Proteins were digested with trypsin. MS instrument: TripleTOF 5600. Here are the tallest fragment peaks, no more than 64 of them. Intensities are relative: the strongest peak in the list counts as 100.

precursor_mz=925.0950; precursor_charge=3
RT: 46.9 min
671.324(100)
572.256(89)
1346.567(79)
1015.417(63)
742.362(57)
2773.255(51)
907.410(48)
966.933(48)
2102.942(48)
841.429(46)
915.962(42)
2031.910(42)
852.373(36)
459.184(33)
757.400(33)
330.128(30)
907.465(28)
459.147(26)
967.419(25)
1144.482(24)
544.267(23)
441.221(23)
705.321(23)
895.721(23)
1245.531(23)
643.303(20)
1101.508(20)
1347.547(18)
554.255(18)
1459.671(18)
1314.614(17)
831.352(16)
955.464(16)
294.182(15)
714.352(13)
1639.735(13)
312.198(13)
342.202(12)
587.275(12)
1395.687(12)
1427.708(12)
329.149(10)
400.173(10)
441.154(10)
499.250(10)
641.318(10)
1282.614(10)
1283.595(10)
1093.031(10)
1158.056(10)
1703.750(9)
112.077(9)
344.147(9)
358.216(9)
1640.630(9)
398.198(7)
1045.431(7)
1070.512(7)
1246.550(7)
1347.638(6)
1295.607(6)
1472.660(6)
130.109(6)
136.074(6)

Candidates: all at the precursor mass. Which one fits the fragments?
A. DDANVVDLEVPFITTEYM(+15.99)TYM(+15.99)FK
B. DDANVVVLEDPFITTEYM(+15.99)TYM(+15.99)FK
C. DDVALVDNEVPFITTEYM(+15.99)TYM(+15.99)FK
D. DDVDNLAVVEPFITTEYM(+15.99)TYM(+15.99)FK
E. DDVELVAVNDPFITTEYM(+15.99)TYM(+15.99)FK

DDVELVAVNDPFITTEYM(+15.99)TYM(+15.99)FK, choice E. Tally of matched b and y ions: 13 for A, 14 for B, 14 for C, 14 for D and 24 for E.

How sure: near certain
Peak labels: y2 294.18; y3 441.22; y5 705.32; y6 852.37; y7 1015.42; y8 1144.48; y9 1245.53; y10 1346.57; y11 1459.67; y13 1703.75; y15(2+) 966.93; y16 2031.91; y17 2102.94; y18(2+) 1101.51; y19(2+) 1158.06; b3 330.13; b5 572.26; b6 671.32; b7 742.36; b8 841.43; b9 955.46; b10 1070.51; b12 1314.61; b13 1427.71; b4-H2O 441.15; b5-H2O 554.26; p 2773.26; int(VEL) 342.20; int(DVE) 344.15; int(PFI) 358.22; Y immonium 136.07